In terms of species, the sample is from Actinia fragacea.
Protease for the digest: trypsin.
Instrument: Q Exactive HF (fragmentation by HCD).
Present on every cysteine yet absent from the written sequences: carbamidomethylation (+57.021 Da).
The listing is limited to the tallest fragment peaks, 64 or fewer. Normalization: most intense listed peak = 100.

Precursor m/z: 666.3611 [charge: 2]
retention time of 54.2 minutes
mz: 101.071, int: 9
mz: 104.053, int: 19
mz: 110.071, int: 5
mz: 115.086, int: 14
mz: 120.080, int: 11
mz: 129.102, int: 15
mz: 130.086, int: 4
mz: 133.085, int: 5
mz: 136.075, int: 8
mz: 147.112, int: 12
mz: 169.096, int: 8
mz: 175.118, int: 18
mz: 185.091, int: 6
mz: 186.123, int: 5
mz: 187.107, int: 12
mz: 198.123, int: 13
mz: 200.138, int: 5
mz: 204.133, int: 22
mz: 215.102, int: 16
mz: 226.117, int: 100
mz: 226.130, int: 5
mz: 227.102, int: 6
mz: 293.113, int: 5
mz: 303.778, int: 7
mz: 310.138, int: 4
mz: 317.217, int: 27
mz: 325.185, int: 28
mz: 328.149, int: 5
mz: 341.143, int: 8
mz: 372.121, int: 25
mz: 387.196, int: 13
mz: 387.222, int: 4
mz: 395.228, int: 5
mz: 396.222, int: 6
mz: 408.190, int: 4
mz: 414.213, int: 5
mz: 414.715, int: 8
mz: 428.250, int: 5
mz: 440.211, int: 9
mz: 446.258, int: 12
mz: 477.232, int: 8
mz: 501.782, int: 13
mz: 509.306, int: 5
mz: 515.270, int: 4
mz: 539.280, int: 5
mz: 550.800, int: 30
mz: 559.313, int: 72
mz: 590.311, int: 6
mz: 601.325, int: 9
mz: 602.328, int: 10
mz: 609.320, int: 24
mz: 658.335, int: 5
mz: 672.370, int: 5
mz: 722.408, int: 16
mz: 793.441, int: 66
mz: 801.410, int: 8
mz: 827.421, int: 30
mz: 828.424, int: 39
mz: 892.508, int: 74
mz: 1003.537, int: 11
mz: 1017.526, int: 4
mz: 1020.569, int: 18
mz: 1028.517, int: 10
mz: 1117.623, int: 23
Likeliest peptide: VDPQVALYELGK
Posterior probability: 99%
Other possibilities: nothing close
Modifications: none | Molecular formula: C61H98N14O19 | Theoretical neutral mass: 1330.7133 Da | Intensity explained: 69% | Bond coverage: 10 of 11 | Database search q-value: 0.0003 | Precursor neutral mass: 1330.708 Da | Residues whose order the peaks leave open: V1-D2
Peak annotations: int(PQ) = 226.117 | y8 = 892.508 | y10++ = 559.313 | y7 = 793.441 | y10-NH3++ = 550.800 | int(PQV) = 325.185 | y3 = 317.217 | y5 = 609.320 | y10 = 1117.623 | y2 = 204.133 | y9 = 1020.569 | b2 = 215.102 | y6 = 722.408 | y1-H2O = 129.102 | int(PQ-CO) = 198.123 | y9-H2O++ = 501.782 | a2 = 187.107 | y4 = 446.258 | y1 = 147.112 | y9-NH3 = 1003.537 | b4 = 440.211 | Imm-Q = 101.071 | Imm-Y = 136.075 | int(ALYE) = 477.232 | int(DPQ) = 341.143 | int(PQVA) = 396.222 | int(PQVAL) = 509.306 | y4-H2O = 428.250 | int(PQVALY) = 672.370 | b5 = 539.280 | int(YE) = 293.113 | y2-H2O = 186.123 | y1-NH3 = 130.086